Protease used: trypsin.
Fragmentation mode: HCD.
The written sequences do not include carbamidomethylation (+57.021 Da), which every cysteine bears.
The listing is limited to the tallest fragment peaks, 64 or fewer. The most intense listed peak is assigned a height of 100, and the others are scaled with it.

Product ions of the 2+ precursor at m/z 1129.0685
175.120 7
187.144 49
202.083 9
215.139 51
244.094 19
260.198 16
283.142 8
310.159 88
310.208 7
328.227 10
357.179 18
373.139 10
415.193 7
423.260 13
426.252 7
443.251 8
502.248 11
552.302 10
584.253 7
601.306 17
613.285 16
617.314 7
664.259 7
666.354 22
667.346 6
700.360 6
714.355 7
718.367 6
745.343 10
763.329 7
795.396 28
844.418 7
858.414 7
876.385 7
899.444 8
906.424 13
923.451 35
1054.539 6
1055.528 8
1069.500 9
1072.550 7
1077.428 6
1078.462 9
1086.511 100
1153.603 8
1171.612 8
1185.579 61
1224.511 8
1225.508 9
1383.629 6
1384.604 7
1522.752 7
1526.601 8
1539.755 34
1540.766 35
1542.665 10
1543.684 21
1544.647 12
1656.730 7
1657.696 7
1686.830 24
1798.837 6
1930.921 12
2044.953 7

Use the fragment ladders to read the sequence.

The 2+ precursor at m/z 1129.0685 corresponds to a neutral mass of 2256.122 Da.

From the C-terminus, the y series, with water plus one proton (19.018) as its origin:
y2 260.198: +241.180 = tentatively K + L/I, order unknown
y3 423.260: +163.062 = Y
y4 552.302: +129.042 = E
y5 666.354: +114.052 = N
y6 795.396: +129.042 = E
y7 923.451: +128.055 = Q
y8 1086.511: +163.060 = Y
y9 1185.579: +99.068 = V
y10 1539.755: +354.176 = K(+226.08)
y11 1686.830: +147.075 = F
End of the y ladder to MH+: 570.30 = a gap, not read here

The b ladder begins at 1.007 (a proton) and is read from the N-terminus:
b2 215.139: +214.132 = tentatively L/I + T, order unknown
b3 328.227: +113.088 = L/I
b4 443.251: +115.024 = D
b6 718.367: +275.116 = tentatively F + Q, or K + M(+15.99), order unknown
b7 1072.550: +354.183 = K(+226.08)
b8 1171.612: +99.062 = V

The complement of y 1686.830 lies 128.06 from b 443.251: Q

Reading, N- to C-terminus: [gap 214.132]LDQFK[+226.0776]VYQENEY[gap 241.180] (unresolved stretches are given as masses). L stands for leucine or isoleucine, which have the same mass.

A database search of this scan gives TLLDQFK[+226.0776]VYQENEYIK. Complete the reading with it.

214.132 = TL (calculated 214.132)
241.180 = IK (calculated 241.179)
The whole peptide comes to 2256.114 Da, against 2256.122 measured.

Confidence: 90%
Peak assignments: 260.198 -> y2 | 423.260 -> y3 | 552.302 -> y4 | 666.354 -> y5 | 795.396 -> y6 | 923.451 -> y7 | 1086.511 -> y8 | 1185.579 -> y9 | 1539.755 -> y10 | 1686.830 -> y11 | 215.139 -> b2 | 328.227 -> b3 | 443.251 -> b4 | 718.367 -> b6 | 1072.550 -> b7 | 1171.612 -> b8 | 906.424 -> y7-17 | 1069.500 -> y8-17 | 899.444 -> y12-17(2+) | 310.208 -> b3-18 | 700.360 -> b6-18 | 1054.539 -> b7-18 | 1055.528 -> b7-17 | 1153.603 -> b8-18 | 844.418 -> b12-18(2+) | 187.144 -> a2 | 244.094 -> int(DQ) | 357.179 -> int(LDQ) | 373.139 -> int(ENE) | 502.248 -> int(FK[+226.0776]) | 617.314 -> int(K[+226.0776]VY) | 1540.766 -> y10 iso1